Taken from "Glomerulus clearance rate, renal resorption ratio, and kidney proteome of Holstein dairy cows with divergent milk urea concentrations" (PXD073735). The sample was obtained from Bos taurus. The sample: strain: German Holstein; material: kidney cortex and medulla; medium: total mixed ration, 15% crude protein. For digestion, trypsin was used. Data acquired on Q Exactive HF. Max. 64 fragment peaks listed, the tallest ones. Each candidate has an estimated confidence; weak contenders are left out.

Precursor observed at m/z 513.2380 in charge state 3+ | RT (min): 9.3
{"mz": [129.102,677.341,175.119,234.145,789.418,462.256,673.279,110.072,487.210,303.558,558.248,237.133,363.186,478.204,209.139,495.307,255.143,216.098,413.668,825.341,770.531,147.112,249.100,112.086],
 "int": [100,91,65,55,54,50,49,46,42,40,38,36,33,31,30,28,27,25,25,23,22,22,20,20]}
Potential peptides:
1. KENDADSTSQVESK (0.99)
Modified residues: none | Chemical formula: C60H100N18O29 | Theoretical neutral mass: 1536.6904 Da | Share of listed intensity explained: 49% | From protein: E3 SUMO-protein ligase RanBP2 (RANBP2, P48820) | Residues: 689-702 | Taxon: Bos taurus | Residues whose order the peaks leave open: K1-D4, S7-T8, S9-Q10
Matched peaks:
129.10,y1-H2O+
147.11,y1+
234.15,y2+
363.19,y3+
462.26,y4+
487.21,b4+
558.25,b5+
673.28,b6+
677.34,y6+